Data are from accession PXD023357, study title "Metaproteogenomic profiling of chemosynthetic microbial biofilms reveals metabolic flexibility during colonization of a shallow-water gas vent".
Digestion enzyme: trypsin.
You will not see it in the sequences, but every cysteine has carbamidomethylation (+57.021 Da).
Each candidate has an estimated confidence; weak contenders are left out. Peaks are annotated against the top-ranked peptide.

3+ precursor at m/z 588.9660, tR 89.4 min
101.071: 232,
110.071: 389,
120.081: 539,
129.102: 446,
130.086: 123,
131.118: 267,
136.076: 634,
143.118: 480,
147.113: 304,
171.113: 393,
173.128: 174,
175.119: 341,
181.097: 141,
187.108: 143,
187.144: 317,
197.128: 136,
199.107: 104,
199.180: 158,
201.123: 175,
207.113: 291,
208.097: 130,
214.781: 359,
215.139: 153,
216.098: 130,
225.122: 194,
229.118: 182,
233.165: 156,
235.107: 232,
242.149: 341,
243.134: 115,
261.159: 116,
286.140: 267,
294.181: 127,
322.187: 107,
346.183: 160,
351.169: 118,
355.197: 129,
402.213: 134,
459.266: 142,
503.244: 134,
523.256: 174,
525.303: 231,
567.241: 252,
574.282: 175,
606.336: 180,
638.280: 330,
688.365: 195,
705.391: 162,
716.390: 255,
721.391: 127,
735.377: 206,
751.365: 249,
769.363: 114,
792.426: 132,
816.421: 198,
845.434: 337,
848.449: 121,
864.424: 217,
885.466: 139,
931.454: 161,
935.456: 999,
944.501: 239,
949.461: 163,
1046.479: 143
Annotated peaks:
- 147.113: y1 +K
- 351.169: y3 +M(+15.99)G
- 567.241: y5 +SE
- 638.280: y6 +A
- 751.365: y7 +L
- 949.461: y9 +PT
- 525.303: b6
- 688.365: b7 +Y
- 816.421: b8 +Q
- 129.102: y1-H2O
- 130.086: y1-NH3
- 187.108: y2-NH3
- 503.244: y5-CH4SO
- 574.282: y6-CH4SO
- 885.466: y9-CH4SO
- 931.454: y9-H2O
- 769.363: y15-NH3^2
- 355.197: internal-PSAV
- 101.071: immonium Q
- 136.076: immonium Y
Candidate peptides:
1. IPSAVGYQPTLASEM(+15.99)GK (prob. 0.98)
PTMs: oxidation on M15
Theoretical neutral mass: 1763.8764 Da
Precursor error: -0.1 ppm
Share of listed intensity explained: 30%
Bond coverage: 8 of 16
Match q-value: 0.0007
Observed mass: 1763.876 Da
Residues whose order the peaks leave open: I1-G6, P9-T10, S13-E14, M15-G16